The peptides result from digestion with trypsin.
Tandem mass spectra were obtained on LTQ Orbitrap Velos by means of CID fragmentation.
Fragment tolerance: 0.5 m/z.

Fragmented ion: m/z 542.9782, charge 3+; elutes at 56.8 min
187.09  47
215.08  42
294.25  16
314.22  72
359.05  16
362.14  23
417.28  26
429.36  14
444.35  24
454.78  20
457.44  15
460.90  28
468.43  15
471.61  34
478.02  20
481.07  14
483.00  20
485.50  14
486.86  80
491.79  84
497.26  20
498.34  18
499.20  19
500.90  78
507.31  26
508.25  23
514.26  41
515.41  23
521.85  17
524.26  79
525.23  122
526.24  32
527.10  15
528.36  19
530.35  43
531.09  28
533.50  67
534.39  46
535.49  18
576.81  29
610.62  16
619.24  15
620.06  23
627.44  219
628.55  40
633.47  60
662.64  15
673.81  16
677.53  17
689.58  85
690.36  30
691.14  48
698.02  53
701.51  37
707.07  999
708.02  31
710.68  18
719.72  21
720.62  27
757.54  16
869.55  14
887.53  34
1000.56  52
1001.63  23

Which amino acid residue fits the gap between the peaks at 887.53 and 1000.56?
The step is 113.03; leucine or isoleucine (L/I) has residue mass 113.08 and matches it.

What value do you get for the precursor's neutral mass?
1625.913 Da, obtained as 3 × (m/z − 1.00728).

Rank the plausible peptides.
TIFLSSHTLPLIER
Match probability: 99%

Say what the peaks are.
{"187.09": "a2", "215.08": "b2", "314.22": "y5²⁺", "362.14": "b3", "417.28": "y3", "444.35": "b8²⁺", "491.79": "b9-H2O²⁺", "500.90": "b9²⁺", "530.35": "y4", "533.50": "y9²⁺", "576.81": "y10²⁺", "627.44": "y5", "628.55": "y5 13C", "633.47": "y11²⁺", "707.07": "y12²⁺", "887.53": "b8", "1000.56": "b9", "1001.63": "b9 13C"}

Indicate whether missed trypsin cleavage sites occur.
There are none.

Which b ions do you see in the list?
b2, b3, b8 and b9.

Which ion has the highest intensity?
Ion: y12²⁺. m/z: 707.07. Corresponds to the last 12 residues (FLSSHTLPLIER), charge 2+.

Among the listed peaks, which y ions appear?
y3, y4, y5, y9, y10, y11 and y12.